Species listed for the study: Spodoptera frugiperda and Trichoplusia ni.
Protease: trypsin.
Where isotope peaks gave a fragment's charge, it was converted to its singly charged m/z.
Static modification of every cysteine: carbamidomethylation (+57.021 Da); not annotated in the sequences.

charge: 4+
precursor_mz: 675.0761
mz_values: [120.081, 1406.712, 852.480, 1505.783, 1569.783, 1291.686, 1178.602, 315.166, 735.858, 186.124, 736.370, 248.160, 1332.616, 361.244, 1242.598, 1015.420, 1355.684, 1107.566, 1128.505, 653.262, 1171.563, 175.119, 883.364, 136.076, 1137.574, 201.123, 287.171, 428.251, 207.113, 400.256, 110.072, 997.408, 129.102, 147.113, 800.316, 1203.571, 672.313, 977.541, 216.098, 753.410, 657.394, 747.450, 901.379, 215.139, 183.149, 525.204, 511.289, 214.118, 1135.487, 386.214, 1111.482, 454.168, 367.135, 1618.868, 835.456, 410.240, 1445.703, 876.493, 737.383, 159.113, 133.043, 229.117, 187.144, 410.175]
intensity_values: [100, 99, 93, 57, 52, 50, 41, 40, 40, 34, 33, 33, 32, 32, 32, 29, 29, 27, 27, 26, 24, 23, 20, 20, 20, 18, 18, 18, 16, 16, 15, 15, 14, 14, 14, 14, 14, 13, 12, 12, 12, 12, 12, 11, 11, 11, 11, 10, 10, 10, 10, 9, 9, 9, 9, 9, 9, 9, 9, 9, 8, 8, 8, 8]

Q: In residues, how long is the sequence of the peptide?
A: 24 residues in total.

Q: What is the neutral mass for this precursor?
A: Evaluating 4 × (m/z − 1.00728) gives 2696.275 Da.

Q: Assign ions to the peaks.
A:
110.07,imm(H)
120.08,imm(F)
175.12,y1
201.12,internal DI-CO
216.10,internal TN
229.12,internal DI
367.14,b3
386.21,y3
410.18,internal NHSA
428.25,internal TNLV
454.17,b4
525.20,b5
653.26,b6
735.86,y13(2+)
753.41,y6
835.46,y7-NH3
852.48,y7
883.36,b8-H2O
901.38,b8
997.41,b9-H2O
1015.42,b9
1107.57,y10-CH4SO
1111.48,b10-NH3
1128.51,b10
1171.56,y10
1178.60,y11-CH4SO
1242.60,y11
1291.69,y12-CH4SO
1355.68,y12
1406.71,y13-CH4SO
1505.78,y14-CH4SO
1569.78,y14
1618.87,y15-CH4SO

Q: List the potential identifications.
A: DNHSAQFTNLVDIAGM[Oxidation]DVPNRPNR
Chance of being right: 99%

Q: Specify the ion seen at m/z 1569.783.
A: The peak at m/z 1569.783 is y14: the last 14 residues (VDIAGMDVPNRPNR), charge 1+.

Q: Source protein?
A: NADH dehydrogenase [ubiquinone] iron-sulfur protein 3, mitochondrial (LOC126910849, A0A2H1WEN3, Spodoptera frugiperda), residues 103 to 126.